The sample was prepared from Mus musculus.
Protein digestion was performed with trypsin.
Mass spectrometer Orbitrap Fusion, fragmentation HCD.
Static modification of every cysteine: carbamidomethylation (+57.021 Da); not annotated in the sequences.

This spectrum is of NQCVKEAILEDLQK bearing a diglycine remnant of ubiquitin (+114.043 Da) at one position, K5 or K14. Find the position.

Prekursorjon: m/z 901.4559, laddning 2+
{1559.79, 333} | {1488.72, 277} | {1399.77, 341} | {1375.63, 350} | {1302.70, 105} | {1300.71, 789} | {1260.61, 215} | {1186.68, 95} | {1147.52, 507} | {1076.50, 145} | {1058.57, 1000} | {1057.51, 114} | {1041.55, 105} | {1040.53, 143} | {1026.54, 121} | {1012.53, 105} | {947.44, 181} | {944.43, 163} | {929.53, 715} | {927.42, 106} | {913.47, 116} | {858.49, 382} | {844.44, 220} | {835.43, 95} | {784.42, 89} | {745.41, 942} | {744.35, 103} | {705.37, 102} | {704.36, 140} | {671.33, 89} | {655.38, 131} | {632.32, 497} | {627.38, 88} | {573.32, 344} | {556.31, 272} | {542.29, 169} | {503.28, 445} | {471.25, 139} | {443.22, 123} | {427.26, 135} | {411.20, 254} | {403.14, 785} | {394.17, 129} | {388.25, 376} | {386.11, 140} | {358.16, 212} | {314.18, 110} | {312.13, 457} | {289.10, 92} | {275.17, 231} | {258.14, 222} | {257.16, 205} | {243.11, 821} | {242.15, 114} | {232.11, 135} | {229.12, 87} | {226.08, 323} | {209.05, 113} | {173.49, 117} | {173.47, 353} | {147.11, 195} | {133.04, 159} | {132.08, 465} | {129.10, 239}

It sits on K5: NQCVK(+114.04)EAILEDLQK. Putting the modification on K5 matches y6 at 745.41, y8 at 929.53 and y9 at 1058.57; putting it on K14 does not.

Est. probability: 0.99
Annotation: 147.11 (y1 +K), 275.17 (y2 +Q), 388.25 (y3 +L), 503.28 (y4 +D), 632.32 (y5 +E), 745.41 (y6 +L), 858.49 (y7 +I), 929.53 (y8 +A), 1058.57 (y9 +E), 1300.71 (y10 +K(+114.04)), 1399.77 (y11 +V), 1559.79 (y12 +C), 844.44 (y13^2+ +Q), 243.11 (b2 +NQ), 403.14 (b3 +C), 744.35 (b5 +VK(+114.04)), 944.43 (b7 +EA), 1057.51 (b8 +I), 129.10 (y1-H2O), 257.16 (y2-H2O), 258.14 (y2-NH3), 1041.55 (y9-NH3), 835.43 (y13-H2O^2+), 226.08 (b2-NH3), 386.11 (b3-NH3), 229.12 (int(DL)), 242.15 (int(LQ)), 289.10 (int(QC)), 358.16 (int(LED)), 443.22 (int(K(+114.04)EA)), 542.29 (int(VK(+114.04)EA)), 556.31 (int(K(+114.04)EAI)), 133.04 (imm(C(cam)))